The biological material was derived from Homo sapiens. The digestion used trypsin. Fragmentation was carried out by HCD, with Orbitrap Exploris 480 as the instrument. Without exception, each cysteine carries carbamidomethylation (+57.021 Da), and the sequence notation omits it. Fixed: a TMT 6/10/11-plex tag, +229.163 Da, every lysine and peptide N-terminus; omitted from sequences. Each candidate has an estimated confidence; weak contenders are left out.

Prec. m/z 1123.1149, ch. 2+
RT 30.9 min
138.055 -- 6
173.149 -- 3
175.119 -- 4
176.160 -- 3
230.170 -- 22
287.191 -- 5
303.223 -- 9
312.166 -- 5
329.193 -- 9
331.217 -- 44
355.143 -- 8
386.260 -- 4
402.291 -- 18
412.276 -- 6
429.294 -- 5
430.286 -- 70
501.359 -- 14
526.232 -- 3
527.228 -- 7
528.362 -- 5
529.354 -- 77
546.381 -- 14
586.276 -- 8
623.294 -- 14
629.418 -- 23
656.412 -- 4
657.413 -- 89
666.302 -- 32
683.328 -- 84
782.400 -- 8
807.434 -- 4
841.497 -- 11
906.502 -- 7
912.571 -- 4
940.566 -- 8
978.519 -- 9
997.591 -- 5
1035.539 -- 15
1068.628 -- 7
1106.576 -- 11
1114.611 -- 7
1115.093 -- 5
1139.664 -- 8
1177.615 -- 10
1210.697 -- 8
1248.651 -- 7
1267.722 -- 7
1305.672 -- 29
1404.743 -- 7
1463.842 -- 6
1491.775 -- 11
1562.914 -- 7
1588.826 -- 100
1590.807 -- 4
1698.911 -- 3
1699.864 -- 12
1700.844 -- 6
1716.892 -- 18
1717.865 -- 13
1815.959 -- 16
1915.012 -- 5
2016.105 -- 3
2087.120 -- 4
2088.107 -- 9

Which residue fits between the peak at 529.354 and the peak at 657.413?
Subtraction gives 128.059, which matches the residue mass of glutamine (Q) (128.059).

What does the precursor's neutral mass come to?
Result 2244.215 Da; calc: (m/z − 1.00728) × 2.

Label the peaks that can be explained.
175.119 is y1, 230.170 is tag ion, 303.223 is a1, 312.166 is y3-NH3, 329.193 is y3, 331.217 is b1, 355.143 is internal-PPC, 402.291 is a2, 412.276 is b2-H2O, 430.286 is b2, 501.359 is a3, 529.354 is b3, 586.276 is y5, 629.418 is a4, 657.413 is b4, 666.302 is y6-NH3, 683.328 is y6, 782.400 is y7, 841.497 is b6, 912.571 is a7, 940.566 is b7, 978.519 is y9, 997.591 is b8, 1035.539 is y10, 1068.628 is b9, 1106.576 is y11, 1114.611 is precursor-NH3++, 1139.664 is b10, 1177.615 is y12, 1210.697 is b11, 1248.651 is y13, 1267.722 is b12, 1305.672 is y14, 1404.743 is y15, 1463.842 is b14, 1491.775 is y16, 1562.914 is b15, 1588.826 is y17, 1699.864 is y18-NH3, 1716.892 is y18, 1815.959 is y19, 1915.012 is y20

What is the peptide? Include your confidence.
#1 TVVQPSVGAAAGPVVPPCPGR | almost certain, 99%